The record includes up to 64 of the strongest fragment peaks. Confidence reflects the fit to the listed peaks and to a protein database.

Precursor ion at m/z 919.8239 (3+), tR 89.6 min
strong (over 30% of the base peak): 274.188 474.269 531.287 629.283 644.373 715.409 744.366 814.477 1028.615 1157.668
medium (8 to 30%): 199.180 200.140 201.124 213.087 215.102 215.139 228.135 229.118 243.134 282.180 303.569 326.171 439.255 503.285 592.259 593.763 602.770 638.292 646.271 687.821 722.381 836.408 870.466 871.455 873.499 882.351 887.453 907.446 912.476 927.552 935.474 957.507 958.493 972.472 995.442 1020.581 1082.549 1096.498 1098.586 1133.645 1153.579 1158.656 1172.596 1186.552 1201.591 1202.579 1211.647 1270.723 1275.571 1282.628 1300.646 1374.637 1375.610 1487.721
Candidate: IAGC[Trioxidation]LHMTVETAVLIETLVALGAEVR
Match confidence: 0.70
Observed mass: 2756.450 Da
Labelled peaks: 201.124 -> internal-TV; 215.139 -> internal-TL; 229.118 -> internal-VE; 243.134 -> internal-IE; 274.188 -> y2; 474.269 -> y4; 531.287 -> y5; 593.763 -> b11-H2O(2+); 602.770 -> b11(2+); 629.283 -> b12-H2O(2+); 638.292 -> b12(2+); 644.373 -> y6; 687.821 -> b13(2+); 715.409 -> y7; 744.366 -> b14(2+); 814.477 -> y8; 927.552 -> y9; 1028.615 -> y10; 1157.668 -> y11; 1270.723 -> y12; 1275.571 -> b12; 1374.637 -> b13; 1487.721 -> b14

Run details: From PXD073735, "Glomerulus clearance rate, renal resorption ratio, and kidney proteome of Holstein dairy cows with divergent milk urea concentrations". Sample species: Bos taurus. Conditions of this sample: strain: German Holstein; material: kidney cortex and medulla; medium: total mixed ration, 15% crude protein. Peptides were produced with trypsin as the protease. Note that the instrument was Q Exactive HF.